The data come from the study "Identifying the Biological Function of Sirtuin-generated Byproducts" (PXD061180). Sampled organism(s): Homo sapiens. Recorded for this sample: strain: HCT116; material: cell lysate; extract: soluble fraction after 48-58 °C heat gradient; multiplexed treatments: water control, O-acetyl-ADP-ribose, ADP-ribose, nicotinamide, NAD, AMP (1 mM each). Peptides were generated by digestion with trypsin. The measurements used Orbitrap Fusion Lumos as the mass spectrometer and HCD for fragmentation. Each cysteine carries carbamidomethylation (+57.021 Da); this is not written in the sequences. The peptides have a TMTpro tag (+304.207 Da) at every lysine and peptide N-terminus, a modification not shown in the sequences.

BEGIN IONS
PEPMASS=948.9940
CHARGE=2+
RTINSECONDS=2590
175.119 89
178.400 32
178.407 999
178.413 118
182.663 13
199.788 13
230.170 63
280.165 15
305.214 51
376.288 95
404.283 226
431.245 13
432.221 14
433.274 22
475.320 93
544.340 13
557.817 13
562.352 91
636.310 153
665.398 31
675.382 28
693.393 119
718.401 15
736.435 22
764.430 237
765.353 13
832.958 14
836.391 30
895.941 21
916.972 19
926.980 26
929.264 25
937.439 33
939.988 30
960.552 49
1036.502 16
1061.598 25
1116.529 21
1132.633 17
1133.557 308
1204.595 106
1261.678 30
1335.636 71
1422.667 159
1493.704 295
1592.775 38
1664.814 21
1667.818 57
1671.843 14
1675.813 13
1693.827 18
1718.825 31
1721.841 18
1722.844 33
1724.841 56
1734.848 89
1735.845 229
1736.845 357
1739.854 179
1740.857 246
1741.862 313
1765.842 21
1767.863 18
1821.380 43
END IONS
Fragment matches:
175.119 y1+
432.221 y3+
636.310 y5+
765.353 y6+
836.391 y7+
937.439 y8+
1036.502 y9+
1133.557 y10+
1204.595 y11+
1335.636 y12+
1422.667 y13+
1493.704 y14+
404.283 b1+
475.320 b2+
562.352 b3+
693.393 b4+
764.430 b5+
960.552 b7+
1061.598 b8+
1132.633 b9+
1261.678 b10+
1116.529 y10-NH3+
544.340 b3-H2O+
675.382 b4-H2O+
376.288 a1+
665.398 a4+
736.435 a5+
939.988 p-H2O++
305.214 tag ion
Assignment: VASMAPVTAEGFQER [near certain]
PTMs: only the fixed ones | Calculated mass: 1895.9736 Da | Intensity explained: 43% | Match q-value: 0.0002 | Taxon: Homo sapiens | Precursor neutral mass: 1895.973 Da | Order not fixed by the main ion series: G11-F12, Q13-E14